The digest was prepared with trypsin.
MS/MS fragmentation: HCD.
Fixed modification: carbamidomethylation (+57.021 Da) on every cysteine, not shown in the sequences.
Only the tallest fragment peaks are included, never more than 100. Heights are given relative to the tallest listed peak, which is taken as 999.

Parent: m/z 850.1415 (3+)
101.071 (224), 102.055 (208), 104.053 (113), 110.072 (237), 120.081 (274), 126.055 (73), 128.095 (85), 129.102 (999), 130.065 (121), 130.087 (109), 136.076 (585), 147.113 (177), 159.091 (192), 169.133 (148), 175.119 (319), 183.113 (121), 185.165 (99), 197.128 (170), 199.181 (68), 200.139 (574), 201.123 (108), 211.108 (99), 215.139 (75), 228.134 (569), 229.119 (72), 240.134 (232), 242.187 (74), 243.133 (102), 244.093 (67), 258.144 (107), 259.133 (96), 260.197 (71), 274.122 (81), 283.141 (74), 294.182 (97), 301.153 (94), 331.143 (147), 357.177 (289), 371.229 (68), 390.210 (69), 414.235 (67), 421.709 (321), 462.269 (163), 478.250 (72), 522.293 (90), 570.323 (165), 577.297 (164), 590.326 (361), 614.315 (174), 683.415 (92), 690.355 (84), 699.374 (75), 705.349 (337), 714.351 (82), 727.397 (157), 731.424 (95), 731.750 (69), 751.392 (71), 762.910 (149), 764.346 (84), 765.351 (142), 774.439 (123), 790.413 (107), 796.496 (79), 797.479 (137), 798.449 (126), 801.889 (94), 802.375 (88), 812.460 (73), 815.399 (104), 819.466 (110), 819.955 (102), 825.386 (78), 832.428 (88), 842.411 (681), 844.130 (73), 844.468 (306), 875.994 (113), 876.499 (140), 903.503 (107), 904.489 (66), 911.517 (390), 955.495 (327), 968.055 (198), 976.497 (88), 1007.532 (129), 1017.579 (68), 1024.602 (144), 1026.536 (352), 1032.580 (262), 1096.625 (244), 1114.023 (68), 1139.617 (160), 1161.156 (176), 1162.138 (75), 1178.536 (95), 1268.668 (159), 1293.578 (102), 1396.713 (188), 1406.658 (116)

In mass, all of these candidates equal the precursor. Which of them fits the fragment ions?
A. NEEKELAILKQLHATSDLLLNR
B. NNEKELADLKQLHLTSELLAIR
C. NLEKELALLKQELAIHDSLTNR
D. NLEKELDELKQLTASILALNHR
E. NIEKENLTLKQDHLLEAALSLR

C

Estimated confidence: near certain, 99%
Marked peaks:
- y1, 175.119
- y3, 390.210
- y5, 590.326
- y6, 705.349
- y7, 842.411
- y7(2+), 421.709
- y8, 955.495
- y8(2+), 478.250
- y9, 1026.536
- y10, 1139.617
- y11, 1268.668
- y12, 1396.713
- y13(2+), 762.910
- y15(2+), 875.994
- y17(2+), 968.055
- y18(2+), 1032.580
- y19(2+), 1096.625
- y20(2+), 1161.156
- b2, 228.134
- b3, 357.177
- b5, 614.315
- b6, 727.397
- b8, 911.517
- b9, 1024.602
- y7-NH3, 825.386
- y12-NH3(2+), 690.355
- b2-NH3, 211.108
- a2, 200.139
- precursor-H2O(3+), 844.130
- precursor-NH3(3+), 844.468
- SL-H2O internal, 183.113
- LT-H2O internal, 197.128
- SL internal, 201.123
- LT internal, 215.139
- EK-H2O internal, 240.134
- LK internal, 242.187
- LE internal, 243.133
- EK internal, 258.144
- LEK internal, 371.229
- imm. Q, 101.071
- imm. E, 102.055
- imm. H, 110.072
- y15(2+) isotope, 876.499